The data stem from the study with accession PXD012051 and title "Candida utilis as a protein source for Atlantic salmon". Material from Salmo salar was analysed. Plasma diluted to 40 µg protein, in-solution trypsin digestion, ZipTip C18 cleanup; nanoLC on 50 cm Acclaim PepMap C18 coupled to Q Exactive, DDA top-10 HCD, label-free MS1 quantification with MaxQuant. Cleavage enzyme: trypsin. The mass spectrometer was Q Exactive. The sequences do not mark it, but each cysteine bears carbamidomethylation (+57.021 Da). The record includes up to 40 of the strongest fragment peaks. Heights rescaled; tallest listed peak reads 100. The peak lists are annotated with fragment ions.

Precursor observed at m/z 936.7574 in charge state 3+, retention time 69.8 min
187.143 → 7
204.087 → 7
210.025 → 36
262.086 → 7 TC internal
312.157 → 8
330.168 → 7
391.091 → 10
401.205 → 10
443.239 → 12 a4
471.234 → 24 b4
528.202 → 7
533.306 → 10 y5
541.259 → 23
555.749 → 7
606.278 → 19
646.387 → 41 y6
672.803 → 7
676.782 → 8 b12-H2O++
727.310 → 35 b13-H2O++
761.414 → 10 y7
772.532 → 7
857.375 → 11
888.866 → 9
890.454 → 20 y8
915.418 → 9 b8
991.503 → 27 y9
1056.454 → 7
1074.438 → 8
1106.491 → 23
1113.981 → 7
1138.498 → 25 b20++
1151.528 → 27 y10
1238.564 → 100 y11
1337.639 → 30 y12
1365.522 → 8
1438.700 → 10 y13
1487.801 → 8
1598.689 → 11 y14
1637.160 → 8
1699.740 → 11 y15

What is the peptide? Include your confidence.
- LGYHLDTDGHTCTVSCTEDLSGTLR | 0.99

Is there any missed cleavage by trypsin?
None were missed.

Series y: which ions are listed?
y5, y6, y7, y8, y9, y10, y11, y12, y13, y14 and y15.

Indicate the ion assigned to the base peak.
The peak at m/z 1238.564 is assigned to y11, which represents the last 11 residues (SCTEDLSGTLR), charge 1+.

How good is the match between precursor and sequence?
Error in ppm: +0.5 (calculated m/z 936.7570).